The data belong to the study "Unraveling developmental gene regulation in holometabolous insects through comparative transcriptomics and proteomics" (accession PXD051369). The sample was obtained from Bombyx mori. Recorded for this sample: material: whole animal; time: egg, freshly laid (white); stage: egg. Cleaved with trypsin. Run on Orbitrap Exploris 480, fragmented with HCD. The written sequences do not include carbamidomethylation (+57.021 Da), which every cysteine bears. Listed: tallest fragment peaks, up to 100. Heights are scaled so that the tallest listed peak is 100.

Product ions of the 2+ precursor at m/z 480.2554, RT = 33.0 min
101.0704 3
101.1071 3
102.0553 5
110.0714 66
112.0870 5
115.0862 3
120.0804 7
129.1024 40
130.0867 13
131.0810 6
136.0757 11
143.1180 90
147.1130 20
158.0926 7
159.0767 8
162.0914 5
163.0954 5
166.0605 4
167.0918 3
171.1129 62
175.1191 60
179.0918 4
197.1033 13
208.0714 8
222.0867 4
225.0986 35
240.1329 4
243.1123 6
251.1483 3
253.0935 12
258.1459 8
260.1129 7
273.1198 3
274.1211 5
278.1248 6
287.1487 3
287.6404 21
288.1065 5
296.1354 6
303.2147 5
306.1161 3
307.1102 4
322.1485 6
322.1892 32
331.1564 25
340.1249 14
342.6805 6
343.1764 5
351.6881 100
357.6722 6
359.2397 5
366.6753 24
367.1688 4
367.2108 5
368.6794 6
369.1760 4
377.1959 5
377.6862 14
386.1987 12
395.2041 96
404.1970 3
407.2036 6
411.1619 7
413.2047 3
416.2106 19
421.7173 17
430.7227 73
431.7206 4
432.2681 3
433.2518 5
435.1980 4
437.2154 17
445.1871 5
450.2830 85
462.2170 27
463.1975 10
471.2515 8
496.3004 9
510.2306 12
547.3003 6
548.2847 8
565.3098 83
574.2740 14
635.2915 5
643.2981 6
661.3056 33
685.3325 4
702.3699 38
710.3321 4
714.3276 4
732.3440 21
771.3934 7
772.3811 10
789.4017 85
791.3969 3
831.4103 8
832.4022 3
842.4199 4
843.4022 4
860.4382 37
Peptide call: VASHDFRK
How sure: 99%
Modifications: none
Molecular formula: C42H66N14O12
Monoisotopic mass: 958.4985 Da
Precursor mass error: -2.3 ppm
Matched intensity: 69%
Cleavages seen: 7 of 7
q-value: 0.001
Protein match: Egg-specific protein (693022, Q17219)
Residues: 458-465
Organism: Bombyx mori
Precursor neutral mass: 958.496 Da
Residues the ladder does not order: none
Fragment matches: y1 = 147.1130 | y2 = 303.2147 | y3 = 450.2830 | y4 = 565.3098 | y5 = 702.3699 | y5²⁺ = 351.6881 | y6 = 789.4017 | y7 = 860.4382 | y7²⁺ = 430.7227 | b2 = 171.1129 | b3 = 258.1459 | b4 = 395.2041 | b5 = 510.2306 | b7²⁺ = 407.2036 | y1-H2O = 129.1024 | y1-NH3 = 130.0867 | y3-NH3 = 433.2518 | y4-H2O = 547.3003 | y4-NH3 = 548.2847 | y5-H2O²⁺ = 342.6805 | y5-NH3²⁺ = 343.1764 | y6-H2O = 771.3934 | y6-NH3 = 772.3811 | y6-H2O²⁺ = 386.1987 | y7-H2O = 842.4199 | y7-H2O²⁺ = 421.7173 | b3-H2O = 240.1329 | b4-H2O = 377.1959 | a2 = 143.1180 | a4 = 367.2108 | precursor-H2O²⁺ = 471.2515 | int(AS-CO) = 131.0810 | int(AS) = 159.0767 | int(SH-CO) = 197.1033 | int(SH) = 225.0986 | int(HD) = 253.0935 | int(ASH-H2O) = 278.1248 | int(ASH) = 296.1354 | int(SHD) = 340.1249 | int(ASHD) = 411.1619 | K immonium = 101.1071 | H immonium = 110.0714 | R-NH3 immonium = 112.0870 | F immonium = 120.0804